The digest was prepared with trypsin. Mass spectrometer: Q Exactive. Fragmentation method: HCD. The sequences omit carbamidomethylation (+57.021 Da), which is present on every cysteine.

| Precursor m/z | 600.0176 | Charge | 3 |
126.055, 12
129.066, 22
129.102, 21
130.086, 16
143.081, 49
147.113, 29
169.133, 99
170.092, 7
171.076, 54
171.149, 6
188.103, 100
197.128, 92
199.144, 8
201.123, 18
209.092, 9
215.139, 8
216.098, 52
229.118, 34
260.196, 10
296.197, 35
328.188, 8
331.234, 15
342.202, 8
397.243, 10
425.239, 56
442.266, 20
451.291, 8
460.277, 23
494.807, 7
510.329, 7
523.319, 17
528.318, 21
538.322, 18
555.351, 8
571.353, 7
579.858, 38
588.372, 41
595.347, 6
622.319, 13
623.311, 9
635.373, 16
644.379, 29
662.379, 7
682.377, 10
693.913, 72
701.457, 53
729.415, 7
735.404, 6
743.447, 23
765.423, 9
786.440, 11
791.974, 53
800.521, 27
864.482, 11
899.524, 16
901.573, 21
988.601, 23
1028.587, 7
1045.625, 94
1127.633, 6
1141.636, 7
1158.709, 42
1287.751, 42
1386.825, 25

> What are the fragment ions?
188.10 (a2); 169.13 (int PV-CO); 1045.63 (y10); 197.13 (int PV); 693.91 (y13++); 425.24 (int PVVE); 701.46 (y6); 791.97 (y15++); 216.10 (b2); 1287.75 (y12); 1158.71 (y11); 588.37 (y5); 579.86 (y11++); 296.20 (int PVV); 229.12 (int VE); 644.38 (y12++); 147.11 (y1); 800.52 (y7); 1386.83 (y13); 460.28 (y4); 988.60 (y9); 743.45 (y14++); 129.10 (y1-H2O); 528.32 (y15+++); 901.57 (y8); 442.27 (y4-H2O); 201.12 (int TV); 538.32 (int PVVEL); 523.32 (y10++); 130.09 (y1-NH3); 899.52 (precursor++); 635.37 (y12-H2O++); 331.23 (y3); 622.32 (b6-H2O); 260.20 (y2); 397.24 (int TPVV); 328.19 (int VVE); 342.20 (int VEL); 199.14 (int VV); 451.29 (y8++); 494.81 (y9++); 171.15 (int VV-CO); 595.35 (int PVVELG); 735.40 (b7-H2O)

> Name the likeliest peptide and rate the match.
NTPVVELGSTVIKEAIK 99%